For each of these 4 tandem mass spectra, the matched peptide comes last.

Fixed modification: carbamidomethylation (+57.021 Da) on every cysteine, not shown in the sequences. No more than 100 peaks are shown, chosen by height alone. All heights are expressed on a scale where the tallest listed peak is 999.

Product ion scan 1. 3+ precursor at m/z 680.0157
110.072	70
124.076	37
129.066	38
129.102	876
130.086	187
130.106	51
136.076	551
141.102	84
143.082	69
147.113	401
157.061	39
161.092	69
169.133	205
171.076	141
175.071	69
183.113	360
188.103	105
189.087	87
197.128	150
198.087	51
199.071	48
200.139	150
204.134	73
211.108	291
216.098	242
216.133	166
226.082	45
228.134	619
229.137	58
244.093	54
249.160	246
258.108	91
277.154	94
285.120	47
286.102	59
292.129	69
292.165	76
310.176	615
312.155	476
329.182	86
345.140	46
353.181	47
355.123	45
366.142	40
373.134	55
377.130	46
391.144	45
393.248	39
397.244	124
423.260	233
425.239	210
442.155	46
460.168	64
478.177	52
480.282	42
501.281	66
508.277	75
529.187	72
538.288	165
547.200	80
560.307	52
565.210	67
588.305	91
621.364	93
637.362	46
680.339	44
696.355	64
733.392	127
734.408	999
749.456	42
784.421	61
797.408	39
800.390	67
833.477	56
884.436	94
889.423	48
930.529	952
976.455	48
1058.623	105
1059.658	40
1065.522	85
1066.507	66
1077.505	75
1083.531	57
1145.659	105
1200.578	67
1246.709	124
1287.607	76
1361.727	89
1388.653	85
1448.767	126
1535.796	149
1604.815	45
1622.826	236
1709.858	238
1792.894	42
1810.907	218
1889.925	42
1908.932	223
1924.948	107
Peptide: INTSSSSDTSKPVPVDIYK - firm, 99%
Share of listed intensity explained: 76%
Bonds covered: 17 of 18
Peak labels: y1 (147.11), y2 (310.18), y3 (423.26), y4 (538.29), y6 (734.41), y7 (833.48), y8 (930.53), y9 (1058.62), y10 (1145.66), y11 (1246.71), y12 (1361.73), y13 (1448.77), y14 (1535.80), y15 (1622.83), y16 (1709.86), y17 (1810.91), y18 (1924.95), b2 (228.13), b3 (329.18), y1-H2O (129.10), y1-NH3 (130.09), y2-H2O (292.17), y15-H2O (1604.82), y17-H2O (1792.89), b2-NH3 (211.11), b3-NH3 (312.16), b13-NH3 (1287.61), a2 (200.14), internal SS-H2O (157.06), internal TS-CO (161.09), internal PV-CO (169.13), internal TS-H2O (171.08), internal SS (175.07), internal NT-CO (188.10), internal TS (189.09), internal PV (197.13), internal NT-H2O (198.09), internal NT (216.10), internal SK (216.13), internal IY-CO (249.16), internal IY (277.15), internal SSSD (377.13), internal SSDT (391.14), internal PVPV (393.25), internal PVDI (425.24), internal PVPVD (508.28), internal PVDIY (588.31), internal PVPVDI (621.36), immonium Y (136.08), y1-H2O 13C (130.11), b2 13C (229.14)

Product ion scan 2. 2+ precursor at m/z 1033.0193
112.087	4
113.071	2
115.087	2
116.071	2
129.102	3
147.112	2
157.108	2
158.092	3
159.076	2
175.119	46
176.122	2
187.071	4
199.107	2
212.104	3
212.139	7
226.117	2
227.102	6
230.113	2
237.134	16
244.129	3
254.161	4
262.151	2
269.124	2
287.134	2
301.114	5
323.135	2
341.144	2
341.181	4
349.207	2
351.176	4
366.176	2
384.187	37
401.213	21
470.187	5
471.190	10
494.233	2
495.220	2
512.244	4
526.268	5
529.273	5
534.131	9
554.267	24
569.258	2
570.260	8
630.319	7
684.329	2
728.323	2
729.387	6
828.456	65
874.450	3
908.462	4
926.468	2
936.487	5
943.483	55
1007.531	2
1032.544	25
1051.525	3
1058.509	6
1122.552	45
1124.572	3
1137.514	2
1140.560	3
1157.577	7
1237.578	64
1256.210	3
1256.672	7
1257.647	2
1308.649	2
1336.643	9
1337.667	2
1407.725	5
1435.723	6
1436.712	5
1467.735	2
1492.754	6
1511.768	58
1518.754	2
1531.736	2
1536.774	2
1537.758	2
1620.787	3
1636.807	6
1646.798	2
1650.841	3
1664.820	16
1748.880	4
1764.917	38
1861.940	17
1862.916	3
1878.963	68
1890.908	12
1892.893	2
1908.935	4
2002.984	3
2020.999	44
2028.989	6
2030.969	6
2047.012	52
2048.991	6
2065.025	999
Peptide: GENPRPGTVVDDVVTQPER - good, 90%
Share of listed intensity explained: 84%
Bonds covered: 12 of 18
Peak labels: y1 (175.12), y3 (401.21), y4 (529.27), y5 (630.32), y6 (729.39), y7 (828.46), y8 (943.48), y9 (1058.51), y10 (1157.58), y14 (1511.77), y16 (1764.92), y17 (1878.96), b2 (187.07), b3 (301.11), b5 (554.27), b9 (908.46), b10 (1007.53), b11 (1122.55), b12 (1237.58), b13 (1336.64), b14 (1435.72), b15 (1536.77), b16 (1664.82), b18 (1890.91), y1-H2O (157.11), y1-NH3 (158.09), y2-NH3 (287.13), y3-NH3 (384.19), y4-NH3 (512.24), y10-NH3 (1140.56), y15-NH3 (1650.84), y16-NH3 2+ (874.45), y17-NH3 (1861.94), b15-H2O (1518.75), b16-H2O (1646.80), a2 (159.08), a5 (526.27), a13 (1308.65), a14 (1407.73), a18 (1862.92), parent (2065.03), internal ENP-H2O (323.14), internal ENP (341.14), immonium R-NH3 (112.09), y1 13C (176.12)

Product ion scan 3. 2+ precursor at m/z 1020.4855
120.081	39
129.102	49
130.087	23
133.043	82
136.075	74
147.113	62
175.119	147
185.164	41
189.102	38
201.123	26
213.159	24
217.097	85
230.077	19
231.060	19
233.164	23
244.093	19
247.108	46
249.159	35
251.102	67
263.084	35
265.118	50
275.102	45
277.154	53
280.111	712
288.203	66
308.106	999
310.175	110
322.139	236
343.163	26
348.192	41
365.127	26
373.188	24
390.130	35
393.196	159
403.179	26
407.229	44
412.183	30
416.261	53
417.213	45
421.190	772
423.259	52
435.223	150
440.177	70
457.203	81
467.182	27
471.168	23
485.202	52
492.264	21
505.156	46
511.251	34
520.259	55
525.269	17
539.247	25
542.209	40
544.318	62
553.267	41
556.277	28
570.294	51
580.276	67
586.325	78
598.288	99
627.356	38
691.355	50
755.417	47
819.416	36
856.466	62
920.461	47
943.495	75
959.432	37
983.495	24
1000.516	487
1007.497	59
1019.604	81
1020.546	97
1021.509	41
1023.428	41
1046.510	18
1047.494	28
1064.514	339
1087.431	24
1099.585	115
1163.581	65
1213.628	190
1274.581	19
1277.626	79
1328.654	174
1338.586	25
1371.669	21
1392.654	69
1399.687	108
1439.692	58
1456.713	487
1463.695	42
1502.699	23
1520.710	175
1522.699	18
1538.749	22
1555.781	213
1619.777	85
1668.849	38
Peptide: CFIVGADNVGSTQM(ox)QQIR - firm, 99%
Share of listed intensity explained: 70%
Bonds covered: 16 of 17
Peak labels: y1 (175.12), y2 (288.20), y3 (416.26), y4 (544.32), y5 (691.36), y6 (819.42), y7 (920.46), y8 (1007.50), y9 (1064.51), y10 (1163.58), y11 (1277.63), y12 (1392.65), y13 (1463.70), y14 (1520.71), y15 (1619.78), b2 (308.11), b3 (421.19), b4 (520.26), y5-CH4SO (627.36), y6-CH4SO (755.42), y7-CH4SO (856.47), y8-CH4SO (943.50), y9-CH4SO (1000.52), y9-H2O (1046.51), y9-NH3 (1047.49), y10-CH4SO (1099.59), y11-CH4SO (1213.63), y12-CH4SO (1328.65), y13-CH4SO (1399.69), y14-CH4SO (1456.71), y14-H2O (1502.70), y15-CH4SO (1555.78), b3-H2O (403.18), b9-NH3 (959.43), a1 (133.04), a2 (280.11), a3 (393.20), a4 (492.26), internal IV-CO (185.16), internal IV (213.16), internal DN (230.08), internal GAD (244.09), internal VGAD (343.16), immonium F (120.08)

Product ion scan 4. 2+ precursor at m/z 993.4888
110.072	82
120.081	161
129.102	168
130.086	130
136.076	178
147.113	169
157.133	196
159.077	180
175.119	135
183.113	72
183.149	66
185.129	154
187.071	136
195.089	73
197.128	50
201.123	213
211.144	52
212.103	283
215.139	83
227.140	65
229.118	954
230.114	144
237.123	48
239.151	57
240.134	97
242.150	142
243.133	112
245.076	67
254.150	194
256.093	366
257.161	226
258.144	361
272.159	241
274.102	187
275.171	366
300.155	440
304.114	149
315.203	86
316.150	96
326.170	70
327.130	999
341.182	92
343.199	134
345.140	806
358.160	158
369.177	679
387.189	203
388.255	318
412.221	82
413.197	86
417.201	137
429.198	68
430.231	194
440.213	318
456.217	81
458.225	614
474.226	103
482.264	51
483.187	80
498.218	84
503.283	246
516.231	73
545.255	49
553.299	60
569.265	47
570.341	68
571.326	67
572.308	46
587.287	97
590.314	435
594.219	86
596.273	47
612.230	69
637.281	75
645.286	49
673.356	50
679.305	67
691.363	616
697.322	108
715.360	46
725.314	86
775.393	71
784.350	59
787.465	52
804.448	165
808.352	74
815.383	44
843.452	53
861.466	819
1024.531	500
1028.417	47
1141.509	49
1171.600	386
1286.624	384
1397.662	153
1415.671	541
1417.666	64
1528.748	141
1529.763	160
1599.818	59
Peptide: IDASAIEDFYGLTSDIQK - firm, 99%
Share of listed intensity explained: 78%
Bonds covered: 16 of 17
Peak labels: y1 (147.11), y2 (275.17), y3 (388.26), y4 (503.28), y5 (590.31), y6 (691.36), y7 (804.45), y8 (861.47), y9 (1024.53), y10 (1171.60), y11 (1286.62), y12 (1415.67), y13 (1528.75), b2 (229.12), b3 (300.16), b4 (387.19), b5 (458.23), b8 (815.38), y1-H2O (129.10), y1-NH3 (130.09), y2-H2O (257.16), y2-NH3 (258.14), y5-H2O (572.31), y6-H2O (673.36), y8-H2O (843.45), y12-H2O (1397.66), b4-H2O (369.18), b5-H2O (440.21), b6-H2O (553.30), a2 (201.12), a3 (272.16), a5 (430.23), internal AI-CO (157.13), internal AS (159.08), internal AI (185.13), internal DA (187.07), internal LT-H2O (197.13), internal ASA-H2O (212.10), internal LT (215.14), internal ASA (230.11), internal IQ (242.15), internal IE (243.13), internal ED (245.08), internal DAS-H2O (256.09), internal DAS (274.10), internal TSD (304.11), internal SDI (316.15), internal ASAI (343.20), internal DASA (345.14), internal IED (358.16), internal LTSD (417.20), internal AIED (429.20), internal DFYG (483.19), immonium F (120.08), immonium Y (136.08), y13 13C (1529.76)

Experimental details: Organisms in this study: Spodoptera frugiperda and Trichoplusia ni. Proteolysis was carried out with trypsin. Processing: isotope clusters collapsed and converted to charge 1; other peaks left as measured.